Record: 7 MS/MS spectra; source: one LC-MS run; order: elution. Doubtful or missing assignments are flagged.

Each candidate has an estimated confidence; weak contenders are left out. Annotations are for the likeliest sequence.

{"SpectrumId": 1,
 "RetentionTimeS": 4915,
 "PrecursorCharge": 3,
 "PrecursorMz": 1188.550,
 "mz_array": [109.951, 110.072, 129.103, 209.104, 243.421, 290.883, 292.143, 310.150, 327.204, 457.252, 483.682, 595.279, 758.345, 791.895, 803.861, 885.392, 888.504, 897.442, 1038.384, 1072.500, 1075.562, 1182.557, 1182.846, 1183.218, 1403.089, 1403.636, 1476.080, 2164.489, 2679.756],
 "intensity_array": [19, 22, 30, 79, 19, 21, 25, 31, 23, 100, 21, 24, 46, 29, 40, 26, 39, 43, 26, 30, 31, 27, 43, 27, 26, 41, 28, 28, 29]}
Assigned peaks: 110.07: imm H; 209.10: b2; 292.14: b3-H2O; 310.15: b3; 457.25: y4; 758.35: b7; 803.86: b14^2+; 885.39: b15^2+; 888.50: y8; 897.44: y16^2+
Ranked matches:
1. AHTYLGDPDHEEQIYPDFC(cam)TVADGFKVPNAR with an M+1 precursor (confidence 0.60)
2. something unlisted (confidence 0.40)

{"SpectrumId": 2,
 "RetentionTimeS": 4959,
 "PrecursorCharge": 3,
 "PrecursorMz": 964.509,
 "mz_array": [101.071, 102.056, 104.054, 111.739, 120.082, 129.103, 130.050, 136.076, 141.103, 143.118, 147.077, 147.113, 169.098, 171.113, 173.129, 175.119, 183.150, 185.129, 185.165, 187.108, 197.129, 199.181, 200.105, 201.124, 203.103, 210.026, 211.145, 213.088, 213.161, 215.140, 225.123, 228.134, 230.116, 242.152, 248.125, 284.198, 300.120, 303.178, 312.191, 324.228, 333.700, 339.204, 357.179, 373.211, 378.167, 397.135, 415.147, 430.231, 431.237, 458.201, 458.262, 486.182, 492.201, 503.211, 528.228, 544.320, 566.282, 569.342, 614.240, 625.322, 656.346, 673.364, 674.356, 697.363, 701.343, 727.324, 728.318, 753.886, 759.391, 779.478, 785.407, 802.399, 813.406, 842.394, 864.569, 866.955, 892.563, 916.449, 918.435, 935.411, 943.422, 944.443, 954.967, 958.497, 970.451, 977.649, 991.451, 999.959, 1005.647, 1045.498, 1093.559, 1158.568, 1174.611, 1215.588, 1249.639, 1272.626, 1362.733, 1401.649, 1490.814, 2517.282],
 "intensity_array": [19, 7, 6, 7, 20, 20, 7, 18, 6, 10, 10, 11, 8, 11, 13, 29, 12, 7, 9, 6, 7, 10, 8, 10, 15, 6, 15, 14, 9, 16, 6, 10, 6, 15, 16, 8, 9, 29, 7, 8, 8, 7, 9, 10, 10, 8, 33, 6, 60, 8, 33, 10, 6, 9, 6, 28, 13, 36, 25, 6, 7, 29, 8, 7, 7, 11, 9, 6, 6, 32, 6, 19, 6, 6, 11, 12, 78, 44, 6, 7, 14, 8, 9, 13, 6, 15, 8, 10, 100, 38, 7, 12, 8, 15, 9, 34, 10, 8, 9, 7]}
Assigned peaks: 101.07: imm Q; 102.06: imm E; 143.12: internal LG-CO; 171.11: internal LG; 175.12: y1; 183.15: internal PL-CO; 200.11: internal AQ; 211.15: internal PL; 213.09: internal PD; 228.13: internal GGL; 242.15: internal IQ; 284.20: internal LGI; 300.12: internal PDS; 303.18: y2; 324.23: internal PLI; 333.70: b6^2+; 357.18: internal LEN; 415.15: internal PDSD; 431.24: y3; 486.18: internal PDSDA; 544.32: y4; 569.34: b5; 614.24: internal PDSDAQ; 673.36: y5; 779.48: b7; 802.40: y6; 864.57: a8; 892.56: b8; 916.45: y7; 943.42: y17^2+; 958.50: precursor-NH3^3+; 977.65: a9; 991.45: y18-NH3^2+; 1005.65: b9; 1045.50: y8; 1158.57: y9; 1215.59: y10; 1272.63: y11; 1490.81: b14
Ranked matches:
1. RLGIEPLILPDSDAQGGLENEEIQQR with an M+1 precursor (confidence 0.90)
Share of listed intensity explained: 61%

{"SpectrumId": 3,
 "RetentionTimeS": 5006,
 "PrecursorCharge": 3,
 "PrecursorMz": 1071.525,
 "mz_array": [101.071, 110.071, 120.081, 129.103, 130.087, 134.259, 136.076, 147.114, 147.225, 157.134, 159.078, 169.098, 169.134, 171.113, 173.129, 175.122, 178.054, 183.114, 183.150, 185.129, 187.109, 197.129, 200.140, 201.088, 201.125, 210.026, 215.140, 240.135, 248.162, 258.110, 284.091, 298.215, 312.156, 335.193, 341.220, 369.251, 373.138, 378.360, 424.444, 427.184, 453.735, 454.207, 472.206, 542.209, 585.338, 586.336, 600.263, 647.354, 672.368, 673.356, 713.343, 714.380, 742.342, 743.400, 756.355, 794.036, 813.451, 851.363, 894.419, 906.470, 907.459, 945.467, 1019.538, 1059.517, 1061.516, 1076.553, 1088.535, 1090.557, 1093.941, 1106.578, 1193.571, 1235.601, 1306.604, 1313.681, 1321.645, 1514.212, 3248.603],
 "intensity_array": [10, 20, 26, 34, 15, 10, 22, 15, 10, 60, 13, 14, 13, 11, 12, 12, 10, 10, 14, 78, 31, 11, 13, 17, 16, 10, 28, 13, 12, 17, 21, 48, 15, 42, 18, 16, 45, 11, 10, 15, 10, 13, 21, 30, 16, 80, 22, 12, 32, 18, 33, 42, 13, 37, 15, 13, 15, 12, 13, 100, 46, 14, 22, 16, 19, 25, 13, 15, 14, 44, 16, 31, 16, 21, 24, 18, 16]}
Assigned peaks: 110.07: imm H; 120.08: imm F; 129.10: y1-H2O; 130.09: y1-NH3; 136.08: imm Y; 147.11: y1; 157.13: a2; 185.13: b2; 248.16: y2; 298.22: b3; 312.16: internal PVD; 335.19: y3; 369.25: b4; 427.18: internal PVDD; 453.74: y8^2+; 542.21: internal PVDDD; 585.34: y5; 586.34: y5 isotope; 672.37: y6; 743.40: y7; 906.47: y8; 945.47: y17^2+; 1019.54: y9; 1090.56: b10; 1106.58: y10; 1306.60: y24^2+; 1321.65: b13
Ranked matches:
1. ALLAETSFKESGSPVDDDLESIYASHLSTK with an M+2 precursor (confidence 0.90)
Share of listed intensity explained: 49%

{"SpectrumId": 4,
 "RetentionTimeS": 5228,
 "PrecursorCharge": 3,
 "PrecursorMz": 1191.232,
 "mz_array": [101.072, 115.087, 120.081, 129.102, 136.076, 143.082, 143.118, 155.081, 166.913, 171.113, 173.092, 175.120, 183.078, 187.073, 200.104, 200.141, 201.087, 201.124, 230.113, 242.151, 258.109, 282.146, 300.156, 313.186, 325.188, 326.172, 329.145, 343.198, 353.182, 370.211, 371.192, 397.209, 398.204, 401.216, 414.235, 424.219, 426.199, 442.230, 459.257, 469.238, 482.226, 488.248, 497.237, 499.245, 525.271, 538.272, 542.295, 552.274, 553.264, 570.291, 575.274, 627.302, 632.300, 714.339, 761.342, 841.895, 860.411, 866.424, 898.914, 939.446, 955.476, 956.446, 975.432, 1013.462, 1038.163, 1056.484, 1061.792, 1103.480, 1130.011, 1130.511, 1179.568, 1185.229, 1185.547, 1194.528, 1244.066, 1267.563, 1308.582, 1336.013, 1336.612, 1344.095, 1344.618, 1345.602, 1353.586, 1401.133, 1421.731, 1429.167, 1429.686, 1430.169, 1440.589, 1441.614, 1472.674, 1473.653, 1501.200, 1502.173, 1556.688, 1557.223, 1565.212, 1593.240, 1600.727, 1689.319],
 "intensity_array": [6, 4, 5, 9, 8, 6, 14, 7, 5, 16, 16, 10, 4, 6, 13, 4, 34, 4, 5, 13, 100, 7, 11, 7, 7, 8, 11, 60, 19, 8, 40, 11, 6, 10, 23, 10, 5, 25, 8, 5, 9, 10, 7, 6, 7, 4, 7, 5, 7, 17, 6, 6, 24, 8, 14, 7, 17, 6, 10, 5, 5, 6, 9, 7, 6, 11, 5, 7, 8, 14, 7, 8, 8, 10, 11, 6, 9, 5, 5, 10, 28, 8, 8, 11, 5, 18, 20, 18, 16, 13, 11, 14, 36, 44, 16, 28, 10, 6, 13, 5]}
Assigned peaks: 101.07: imm Q; 120.08: imm F; 136.08: imm Y; 143.12: internal GL-CO; 171.11: internal GL; 173.09: a2; 175.12: y1; 183.08: b2-H2O; 187.07: internal EG; 200.10: internal AQ; 201.09: b2; 201.12: internal SL; 230.11: a3; 242.15: internal GLA; 258.11: b3; 282.15: internal EGL-H2O; 300.16: internal EGL; 313.19: internal LAQ; 329.15: internal GSSP; 343.20: a4; 353.18: b4-H2O; 371.19: b4; 401.22: y3; 414.24: a5; 424.22: b5-H2O; 442.23: b5; 488.25: y4; 542.30: a6; 552.27: b6-H2O; 553.26: b6-NH3; 570.29: b6; 575.27: y5; 627.30: b7; 632.30: y6; 714.34: b8; 761.34: y7; 860.41: y8; 866.42: b10-H2O; 898.91: y16^2+; 955.48: b11; 956.45: y17^2+; 975.43: y9; 1056.48: y19^2+; 1103.48: y10; 1130.01: y20^2+; 1130.51: y20^2+ isotope; 1185.23: precursor-NH3^3+; 1185.55: y21-H2O^2+; 1194.53: y21^2+; 1244.07: y22^2+; 1308.58: y23^2+; 1344.10: y24^2+; 1353.59: y12; 1429.17: y26^2+; 1472.67: y27^2+; 1501.20: y28^2+; 1556.69: y29-NH3^2+; 1565.21: y29^2+; 1600.73: y30^2+
Ranked matches:
1. AEGLAQGSGLAEVEFSLDDKISSYQDVEGSSPER with an M+1 precursor (confidence 0.99)
Share of listed intensity explained: 68%

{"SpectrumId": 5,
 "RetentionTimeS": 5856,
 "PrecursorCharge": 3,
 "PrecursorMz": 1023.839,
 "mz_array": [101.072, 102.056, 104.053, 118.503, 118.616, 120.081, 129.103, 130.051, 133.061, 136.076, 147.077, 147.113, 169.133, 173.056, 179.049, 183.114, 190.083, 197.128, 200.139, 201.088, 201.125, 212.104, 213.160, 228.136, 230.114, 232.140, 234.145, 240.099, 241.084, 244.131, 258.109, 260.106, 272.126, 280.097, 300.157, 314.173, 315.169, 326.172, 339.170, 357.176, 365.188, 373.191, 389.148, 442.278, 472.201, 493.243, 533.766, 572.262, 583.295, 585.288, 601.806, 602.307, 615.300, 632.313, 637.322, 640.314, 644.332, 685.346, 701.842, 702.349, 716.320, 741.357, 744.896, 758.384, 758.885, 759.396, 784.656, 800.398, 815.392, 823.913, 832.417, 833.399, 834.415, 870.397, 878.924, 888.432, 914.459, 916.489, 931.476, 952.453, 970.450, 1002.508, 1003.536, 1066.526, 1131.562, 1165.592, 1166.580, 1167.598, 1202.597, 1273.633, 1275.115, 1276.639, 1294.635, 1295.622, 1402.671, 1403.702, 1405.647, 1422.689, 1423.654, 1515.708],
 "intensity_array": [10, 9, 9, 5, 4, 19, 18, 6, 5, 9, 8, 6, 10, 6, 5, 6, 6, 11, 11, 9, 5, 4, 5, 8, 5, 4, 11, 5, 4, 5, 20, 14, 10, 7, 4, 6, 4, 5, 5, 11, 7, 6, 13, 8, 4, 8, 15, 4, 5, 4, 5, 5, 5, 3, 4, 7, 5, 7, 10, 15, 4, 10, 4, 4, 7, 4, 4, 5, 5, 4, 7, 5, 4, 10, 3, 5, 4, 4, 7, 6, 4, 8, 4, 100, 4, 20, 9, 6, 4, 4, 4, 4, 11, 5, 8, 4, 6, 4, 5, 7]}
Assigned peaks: 101.07: imm Q; 102.06: imm E; 104.05: imm M; 120.08: imm F; 129.10: y1-H2O; 147.11: y1; 169.13: internal VP-CO; 197.13: internal VP; 201.09: internal AE; 230.11: internal EQ-CO; 234.15: y2; 240.10: internal EQ-H2O; 258.11: internal EQ; 260.11: internal MQ; 300.16: internal VAE; 326.17: internal EVP; 357.18: internal QEV; 365.19: y3; 373.19: internal LMQ; 389.15: internal MQE; 493.24: y5; 533.77: y10^2+; 583.30: y11^2+; 601.81: b11^2+; 602.31: b11^2+ isotope; 637.32: b12^2+; 640.31: y6; 685.35: b6; 701.84: b13^2+; 702.35: b13^2+ isotope; 741.36: y7; 758.38: b14^2+; 758.89: b14^2+ isotope; 815.39: b7-NH3; 823.91: b15^2+; 832.42: b7; 870.40: y8; 878.92: b16-H2O^2+; 914.46: b8-NH3; 931.48: b8; 952.45: b17^2+; 1002.51: b9; 1066.53: y10; 1131.56: b10; 1165.59: y11; 1202.60: b11; 1273.63: b12; 1276.64: y12-H2O; 1294.64: y12; 1402.67: b13; 1405.65: y13-NH3; 1422.69: y13
Ranked matches:
1. IKEEQGFVAEAAELMQEVPVETFGAMSK with an M+1 precursor (confidence 0.99)
Share of listed intensity explained: 67%

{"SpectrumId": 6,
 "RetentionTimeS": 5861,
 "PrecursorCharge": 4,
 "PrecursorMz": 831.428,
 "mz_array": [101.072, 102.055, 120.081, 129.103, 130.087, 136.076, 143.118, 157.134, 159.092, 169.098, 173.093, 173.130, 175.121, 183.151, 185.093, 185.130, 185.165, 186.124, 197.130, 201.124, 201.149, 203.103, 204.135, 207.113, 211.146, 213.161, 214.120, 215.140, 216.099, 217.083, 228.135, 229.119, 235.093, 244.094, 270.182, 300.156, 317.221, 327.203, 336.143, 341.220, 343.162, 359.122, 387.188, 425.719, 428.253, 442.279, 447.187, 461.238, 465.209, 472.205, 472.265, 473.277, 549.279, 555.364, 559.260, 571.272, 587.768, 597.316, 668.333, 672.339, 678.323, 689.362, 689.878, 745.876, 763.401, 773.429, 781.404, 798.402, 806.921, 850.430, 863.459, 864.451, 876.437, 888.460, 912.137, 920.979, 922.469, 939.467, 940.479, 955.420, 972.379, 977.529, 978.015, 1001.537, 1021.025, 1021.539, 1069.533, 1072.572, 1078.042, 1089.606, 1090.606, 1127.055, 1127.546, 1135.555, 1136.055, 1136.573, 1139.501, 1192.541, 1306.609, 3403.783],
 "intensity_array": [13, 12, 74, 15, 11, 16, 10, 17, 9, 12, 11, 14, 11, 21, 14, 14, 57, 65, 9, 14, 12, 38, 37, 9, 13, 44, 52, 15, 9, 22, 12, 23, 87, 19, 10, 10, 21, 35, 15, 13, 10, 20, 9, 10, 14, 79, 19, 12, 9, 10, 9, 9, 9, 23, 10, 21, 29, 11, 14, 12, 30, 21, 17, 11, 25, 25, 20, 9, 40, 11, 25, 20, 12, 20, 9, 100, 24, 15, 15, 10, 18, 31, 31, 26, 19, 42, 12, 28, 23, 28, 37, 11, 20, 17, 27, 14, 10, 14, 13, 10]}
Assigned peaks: 102.06: imm E; 120.08: imm F; 129.10: y1-H2O; 130.09: y1-NH3; 185.17: a2; 186.12: y2-H2O; 204.14: y2; 213.16: b2; 270.18: internal VIG; 300.16: internal ALD; 317.22: y3; 327.20: b3; 343.16: internal LDN; 359.12: internal NED; 387.19: internal SALD; 472.21: internal LNED; 571.27: b5; 668.33: b6; 689.88: y13^2+; 763.40: y14^2+; 781.40: b7; 798.40: y15-NH3^2+; 806.92: y15^2+; 850.43: b8-H2O; 863.46: y16^2+; 920.98: y17^2+; 922.47: b9-NH3; 939.47: b9; 977.53: y18^2+; 1021.03: y19^2+; 1069.53: y20-NH3^2+; 1078.04: y20^2+; 1127.06: y21-NH3^2+; 1135.56: y21^2+; 1136.06: y21^2+ isotope
Ranked matches:
1. VLNEDPLSALDNSIDLSFLEDGRTGSFVIGK with an M+1 precursor (confidence 0.98)
Share of listed intensity explained: 42%

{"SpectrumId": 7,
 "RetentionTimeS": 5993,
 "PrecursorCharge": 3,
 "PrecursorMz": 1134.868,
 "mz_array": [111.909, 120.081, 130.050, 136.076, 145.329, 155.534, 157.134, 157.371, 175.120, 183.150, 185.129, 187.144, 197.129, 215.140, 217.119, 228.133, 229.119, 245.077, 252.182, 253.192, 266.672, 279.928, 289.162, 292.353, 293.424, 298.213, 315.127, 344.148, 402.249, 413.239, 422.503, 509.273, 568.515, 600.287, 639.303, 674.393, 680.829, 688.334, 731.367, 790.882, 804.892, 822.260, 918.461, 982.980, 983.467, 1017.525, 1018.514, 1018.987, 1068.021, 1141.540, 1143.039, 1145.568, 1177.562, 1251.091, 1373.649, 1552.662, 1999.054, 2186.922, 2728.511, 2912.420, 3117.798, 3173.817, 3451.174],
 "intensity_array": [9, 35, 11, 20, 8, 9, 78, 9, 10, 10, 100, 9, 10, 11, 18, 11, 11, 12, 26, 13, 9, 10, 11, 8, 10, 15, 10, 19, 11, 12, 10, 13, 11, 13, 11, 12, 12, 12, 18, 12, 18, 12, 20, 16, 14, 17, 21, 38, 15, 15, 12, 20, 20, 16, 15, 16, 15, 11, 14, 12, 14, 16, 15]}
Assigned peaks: 120.08: imm F; 157.13: a2; 175.12: y1; 185.13: b2; 228.13: internal LN; 229.12: internal LD; 245.08: internal DE; 289.16: y2; 298.21: b3; 344.15: internal LDD; 402.25: y3; 413.24: b4; 509.27: y9^2+; 639.30: b6-H2O; 674.39: y6; 680.83: y12^2+; 731.37: y13^2+; 804.89: y14^2+; 918.46: y8; 983.47: y17^2+; 1017.53: y9; 1018.99: y18^2+; 1145.57: y21-CH4SO^2+; 1177.56: y21^2+; 1251.09: y22^2+; 1552.66: y27^2+
Ranked matches:
1. ALLDDEDEFAM(ox)VAEN(deam)LFTDLDVDESGKLNR with an M+1 precursor (confidence 0.50)
2. ALLDDEDEFAM(ox)VAENLFTDLDVDESGKLNR with an M+2 precursor (confidence 0.40)

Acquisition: The sample is from Marchantia polymorpha. Protease used: trypsin. MS2 spectra: HCD, acquired on Q Exactive.